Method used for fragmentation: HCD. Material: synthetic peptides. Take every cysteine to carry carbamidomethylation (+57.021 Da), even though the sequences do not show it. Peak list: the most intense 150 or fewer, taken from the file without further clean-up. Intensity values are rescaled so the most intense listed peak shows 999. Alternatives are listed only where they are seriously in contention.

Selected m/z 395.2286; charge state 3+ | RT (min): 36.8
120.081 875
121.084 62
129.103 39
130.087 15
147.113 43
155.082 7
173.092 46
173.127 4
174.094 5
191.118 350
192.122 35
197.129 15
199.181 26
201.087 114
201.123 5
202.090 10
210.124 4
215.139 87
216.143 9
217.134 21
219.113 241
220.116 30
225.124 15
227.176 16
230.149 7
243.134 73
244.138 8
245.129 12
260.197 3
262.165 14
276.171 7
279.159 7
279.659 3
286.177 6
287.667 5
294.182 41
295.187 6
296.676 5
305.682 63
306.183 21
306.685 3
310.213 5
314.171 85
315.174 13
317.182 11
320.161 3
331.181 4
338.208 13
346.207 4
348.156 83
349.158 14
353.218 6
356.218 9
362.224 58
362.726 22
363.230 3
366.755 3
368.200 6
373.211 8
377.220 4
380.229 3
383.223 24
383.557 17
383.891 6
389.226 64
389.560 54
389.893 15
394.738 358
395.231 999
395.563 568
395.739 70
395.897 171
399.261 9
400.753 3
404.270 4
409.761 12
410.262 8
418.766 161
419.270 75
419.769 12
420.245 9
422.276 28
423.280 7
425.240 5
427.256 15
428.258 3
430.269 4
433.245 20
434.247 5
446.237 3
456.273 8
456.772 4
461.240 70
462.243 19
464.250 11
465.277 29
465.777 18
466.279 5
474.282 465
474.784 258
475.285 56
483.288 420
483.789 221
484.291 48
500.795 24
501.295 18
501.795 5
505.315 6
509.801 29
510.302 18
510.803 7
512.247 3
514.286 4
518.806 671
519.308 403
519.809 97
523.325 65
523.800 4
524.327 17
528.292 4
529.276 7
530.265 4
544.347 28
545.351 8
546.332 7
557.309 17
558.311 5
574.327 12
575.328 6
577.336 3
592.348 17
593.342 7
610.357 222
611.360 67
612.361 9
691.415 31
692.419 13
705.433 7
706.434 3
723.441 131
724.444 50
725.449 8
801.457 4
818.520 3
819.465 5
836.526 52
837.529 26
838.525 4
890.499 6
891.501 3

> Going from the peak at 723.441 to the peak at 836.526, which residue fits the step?
The gap is 113.085, which matches leucine or isoleucine (L/I), residue mass 113.084.

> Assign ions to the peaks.
120.081 [immonium F] | 121.084 [immonium F 13C] | 129.103 [y1-H2O] | 130.087 [y1-NH3] | 147.113 [y1] | 173.092 [internal AE-CO] | 173.127 [internal LS-CO] | 174.094 [internal AE-CO 13C] | 191.118 [a2] | 192.122 [a2 13C] | 199.181 [internal LL-CO] | 201.087 [internal AE] | 201.123 [internal LS] | 202.090 [internal AE 13C] | 215.139 [internal EL-CO] | 216.143 [internal EL-CO 13C] | 219.113 [b2] | 220.116 [b2 13C] | 225.124 [internal EL-H2O] | 227.176 [internal LL] | 230.149 [internal TK] | 243.134 [internal EL] | 244.138 [internal EL 13C] | 262.165 [y4++] | 276.171 [y2-H2O] | 294.182 [y2] | 295.187 [y2 13C] | 296.676 [y5-H2O++] | 305.682 [y5++] | 306.183 [y5++ 13C] | 306.685 [y5++ 13C2] | 314.171 [internal AEL] | 315.174 [internal AEL 13C] | 317.182 [internal STK] | 320.161 [a3] | 338.208 [internal ELL-H2O] | 346.207 [y9+++] | 348.156 [b3] | 349.158 [b3 13C] | 353.218 [y6-H2O++] | 356.218 [internal ELL] | 362.224 [y6++] | 362.726 [y6++ 13C] | 363.230 [y6++ 13C2] | 377.220 [internal TKF] | 389.226 [precursor-H2O+++] | 389.560 [precursor-H2O+++ 13C] | 389.893 [precursor-H2O+++ 13C2] | 395.231 [precursor+++] | 395.563 [precursor+++ 13C] | 395.897 [precursor+++ 13C2] | 409.761 [y7-H2O++] | 410.262 [y7-H2O++ 13C] | 418.766 [y7++] | 419.270 [y7++ 13C] | 419.769 [y7++ 13C2] | 422.276 [y3] | 423.280 [y3 13C] | 427.256 [internal AELL] | 428.258 [internal AELL 13C] | 430.269 [internal LSTK] | 433.245 [a4] | 434.247 [a4 13C] | 461.240 [b4] | 462.243 [b4 13C] | 464.250 [internal STKF] | 474.282 [y8-H2O++] | 474.784 [y8-H2O++ 13C] | 475.285 [y8-H2O++ 13C2] | 483.288 [y8++] | 483.789 [y8++ 13C] | 484.291 [y8++ 13C2] | 505.315 [y4-H2O] | 509.801 [y9-H2O++] | 510.302 [y9-H2O++ 13C] | 510.803 [y9-H2O++ 13C2] | 518.806 [y9++] | 519.308 [y9++ 13C] | 519.809 [y9++ 13C2] | 523.325 [y4] | 524.327 [y4 13C] | 546.332 [a5] | 574.327 [b5] | 575.328 [b5 13C] | 592.348 [y5-H2O] | 610.357 [y5] | 611.360 [y5 13C] | 612.361 [y5 13C2] | 705.433 [y6-H2O] | 706.434 [y6-H2O 13C] | 723.441 [y6] | 724.444 [y6 13C] | 725.449 [y6 13C2] | 818.520 [y7-H2O] | 836.526 [y7] | 837.529 [y7 13C] | 838.525 [y7 13C2] | 890.499 [b8] | 891.501 [b8 13C]

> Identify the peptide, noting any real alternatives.
  FAELLSTKFK, probability 99%